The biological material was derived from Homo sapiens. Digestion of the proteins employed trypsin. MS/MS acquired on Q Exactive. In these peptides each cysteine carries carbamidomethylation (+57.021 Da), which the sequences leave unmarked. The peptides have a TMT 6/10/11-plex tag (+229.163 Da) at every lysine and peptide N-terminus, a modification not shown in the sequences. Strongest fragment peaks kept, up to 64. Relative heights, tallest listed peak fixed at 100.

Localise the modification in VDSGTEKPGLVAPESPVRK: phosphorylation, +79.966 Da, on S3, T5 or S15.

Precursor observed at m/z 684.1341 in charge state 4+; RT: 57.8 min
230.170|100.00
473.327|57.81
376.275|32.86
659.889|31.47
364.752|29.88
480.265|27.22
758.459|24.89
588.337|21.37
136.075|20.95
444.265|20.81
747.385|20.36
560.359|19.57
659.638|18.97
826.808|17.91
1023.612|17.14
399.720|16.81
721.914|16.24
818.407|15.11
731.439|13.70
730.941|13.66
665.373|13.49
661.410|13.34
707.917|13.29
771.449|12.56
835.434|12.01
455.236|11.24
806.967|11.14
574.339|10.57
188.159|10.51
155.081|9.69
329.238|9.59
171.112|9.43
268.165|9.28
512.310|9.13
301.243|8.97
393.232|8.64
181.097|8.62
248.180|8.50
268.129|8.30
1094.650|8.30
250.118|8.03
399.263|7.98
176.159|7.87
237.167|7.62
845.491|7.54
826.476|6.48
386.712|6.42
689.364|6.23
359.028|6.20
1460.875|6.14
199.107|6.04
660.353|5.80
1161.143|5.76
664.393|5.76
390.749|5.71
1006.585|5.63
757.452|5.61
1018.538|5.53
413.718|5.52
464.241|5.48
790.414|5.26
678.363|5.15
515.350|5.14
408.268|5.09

The modification is placed on S15, which gives VDSGTEKPGLVAPES[+79.9663]PVRK. Modification at S15 explains b7(2+) at 588.337, b10(2+) at 721.914 and b6 at 818.407; modification at T5 does not. The observation of b7(2+) at 588.337, b10(2+) at 721.914 and b6 at 818.407 is consistent with S15 and inconsistent with S3.

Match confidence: 99%
Marked peaks:
* 230.170 = whole tag
* 268.165 = internal PGL
* 301.243 = a1
* 329.238 = b1
* 364.752 = y4(2+)
* 376.275 = y1
* 399.263 = y5-H3PO4(2+)
* 444.265 = b2
* 512.310 = y7-H3PO4(2+)
* 515.350 = y2-NH3
* 588.337 = b7(2+)
* 659.638 = precursor-H3PO4(4+)
* 659.889 = precursor-H3PO4(4+) iso1
* 665.373 = b9(2+)
* 689.364 = b5
* 721.914 = b10(2+)
* 730.941 = y12-H3PO4(2+)
* 731.439 = y12-H3PO4(2+) iso1
* 771.449 = b11(2+)
* 790.414 = a6
* 806.967 = b12(2+)
* 818.407 = b6
* 1023.612 = y7-H3PO4
* 1094.650 = y8-H3PO4
* 1460.875 = y12-H3PO4